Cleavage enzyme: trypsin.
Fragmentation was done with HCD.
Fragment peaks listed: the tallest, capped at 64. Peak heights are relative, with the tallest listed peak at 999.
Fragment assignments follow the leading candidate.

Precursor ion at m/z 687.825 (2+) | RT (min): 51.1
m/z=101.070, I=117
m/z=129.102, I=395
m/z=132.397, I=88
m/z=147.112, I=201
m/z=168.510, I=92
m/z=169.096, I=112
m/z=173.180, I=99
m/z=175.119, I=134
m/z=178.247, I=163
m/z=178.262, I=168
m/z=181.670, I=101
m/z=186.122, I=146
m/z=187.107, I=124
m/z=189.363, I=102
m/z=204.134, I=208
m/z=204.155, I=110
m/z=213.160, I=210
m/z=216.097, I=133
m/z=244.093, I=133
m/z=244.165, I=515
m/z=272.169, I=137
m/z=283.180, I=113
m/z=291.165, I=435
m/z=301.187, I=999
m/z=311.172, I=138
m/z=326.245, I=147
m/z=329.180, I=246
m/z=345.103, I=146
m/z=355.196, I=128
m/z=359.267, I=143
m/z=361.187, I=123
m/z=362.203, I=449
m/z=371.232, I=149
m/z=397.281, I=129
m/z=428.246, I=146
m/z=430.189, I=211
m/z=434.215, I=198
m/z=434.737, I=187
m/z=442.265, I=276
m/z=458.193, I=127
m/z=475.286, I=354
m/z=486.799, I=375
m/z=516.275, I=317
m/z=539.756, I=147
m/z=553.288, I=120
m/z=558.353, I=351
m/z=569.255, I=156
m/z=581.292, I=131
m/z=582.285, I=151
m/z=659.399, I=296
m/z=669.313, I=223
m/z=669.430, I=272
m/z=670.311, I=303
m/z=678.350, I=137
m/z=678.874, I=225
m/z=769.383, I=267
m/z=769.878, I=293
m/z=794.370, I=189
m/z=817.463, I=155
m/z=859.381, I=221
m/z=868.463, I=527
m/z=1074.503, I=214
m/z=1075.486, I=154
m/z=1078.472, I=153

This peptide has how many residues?
It has 12 residues.

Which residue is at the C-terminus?
Residue: lysine (K).

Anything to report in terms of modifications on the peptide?
Yes (deamidation on N7).

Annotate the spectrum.
147.112 -> y1 +K; 204.134 -> y2 +G; 301.187 -> y3 +P; 516.275 -> y5 +SQ; 794.370 -> y7 +YN(+0.98); 539.756 -> y9++ +HF; 169.096 -> b2 +AP; 434.215 -> b4 +QH; 581.292 -> b5 +F; 859.381 -> b7 +YN(+0.98); 430.189 -> b7++; 129.102 -> y1-H2O; 186.122 -> y2-H2O; 187.107 -> y2-NH3; 553.288 -> a5; 101.070 -> immonium Q

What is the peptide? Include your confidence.
APQHFYN(+0.98)SQPGK
Probability: 0.98

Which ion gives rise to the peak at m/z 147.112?
The signal at m/z 147.112 is annotated y1: the last residue (K), charge 1+.

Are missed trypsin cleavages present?
No.

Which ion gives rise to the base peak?
m/z 301.187 is assigned as y3, that is, the last 3 residues (PGK), charge 1+.

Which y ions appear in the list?
y1, y2, y3, y5, y7 and y9.